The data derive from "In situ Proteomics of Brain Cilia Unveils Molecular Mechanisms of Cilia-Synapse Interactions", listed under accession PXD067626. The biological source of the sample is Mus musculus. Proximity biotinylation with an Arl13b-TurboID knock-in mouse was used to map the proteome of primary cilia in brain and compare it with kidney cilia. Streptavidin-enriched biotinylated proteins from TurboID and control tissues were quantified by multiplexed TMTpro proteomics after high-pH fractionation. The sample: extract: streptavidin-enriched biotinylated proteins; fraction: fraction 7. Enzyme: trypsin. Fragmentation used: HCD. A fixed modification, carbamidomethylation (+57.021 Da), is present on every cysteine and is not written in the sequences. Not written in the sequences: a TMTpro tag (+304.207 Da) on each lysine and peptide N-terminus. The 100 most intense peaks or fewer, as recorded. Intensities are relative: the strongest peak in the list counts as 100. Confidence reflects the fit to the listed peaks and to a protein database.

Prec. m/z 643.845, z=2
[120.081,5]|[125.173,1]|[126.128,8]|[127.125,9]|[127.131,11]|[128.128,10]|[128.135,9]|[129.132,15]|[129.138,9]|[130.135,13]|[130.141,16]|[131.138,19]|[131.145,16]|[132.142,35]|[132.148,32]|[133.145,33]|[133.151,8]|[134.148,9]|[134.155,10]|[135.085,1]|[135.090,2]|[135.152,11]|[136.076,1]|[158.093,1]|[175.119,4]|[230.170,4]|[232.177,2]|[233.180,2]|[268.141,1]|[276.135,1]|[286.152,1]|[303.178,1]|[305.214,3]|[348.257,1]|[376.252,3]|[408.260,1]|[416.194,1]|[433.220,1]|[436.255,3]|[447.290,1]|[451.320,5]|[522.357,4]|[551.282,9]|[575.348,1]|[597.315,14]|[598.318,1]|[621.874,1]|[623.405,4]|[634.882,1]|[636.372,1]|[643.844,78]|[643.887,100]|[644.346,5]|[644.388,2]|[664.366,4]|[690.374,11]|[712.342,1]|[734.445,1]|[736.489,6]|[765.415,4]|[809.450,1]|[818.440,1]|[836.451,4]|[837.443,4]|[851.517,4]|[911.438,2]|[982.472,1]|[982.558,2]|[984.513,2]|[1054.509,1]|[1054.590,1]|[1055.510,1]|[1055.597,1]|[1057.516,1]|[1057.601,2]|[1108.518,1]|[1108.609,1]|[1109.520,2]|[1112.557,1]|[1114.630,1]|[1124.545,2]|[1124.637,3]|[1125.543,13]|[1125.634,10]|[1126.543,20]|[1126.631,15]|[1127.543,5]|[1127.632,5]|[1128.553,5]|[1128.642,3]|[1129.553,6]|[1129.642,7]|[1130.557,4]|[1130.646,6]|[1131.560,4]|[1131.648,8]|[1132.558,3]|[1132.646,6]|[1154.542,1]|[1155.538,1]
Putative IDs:
  AAQDFFQR [0.99]
Calculated mass: 1285.6740 Da
Intensity explained: 57%
Protein: AP-2 complex subunit alpha-1 (Ap2a1, P17426)
Position in protein: 871-878
Precursor neutral mass: 1285.675 Da
Cleavage: one end was not made by the enzyme
Stretches of unproven order: none
What each peak is: 643.844 p^2, 132.142 reporter ion, 133.145 reporter ion, 132.148 reporter ion, 131.138 reporter ion, 130.141 reporter ion, 131.145 reporter ion, 129.132 reporter ion, 597.315 y4, 130.135 reporter ion, 690.374 b4, 127.131 reporter ion, 135.152 reporter ion, 134.155 reporter ion, 128.128 reporter ion, 127.125 reporter ion, 128.135 reporter ion, 129.138 reporter ion, 134.148 reporter ion, 126.128 reporter ion, 133.151 reporter ion, 120.081 immonium F, 644.346 p^2 isotope, 175.119 y1, 837.443 b5, 376.252 b1, 305.214 cleaved tag, 984.513 b6, 911.438 y7, 286.152 y2-NH3, 598.318 y4 isotope, 575.348 b3, 348.257 a1, 433.220 y3-NH3, 158.093 y1-NH3, 712.342 y5, 447.290 b2, 303.178 y2, 809.450 a5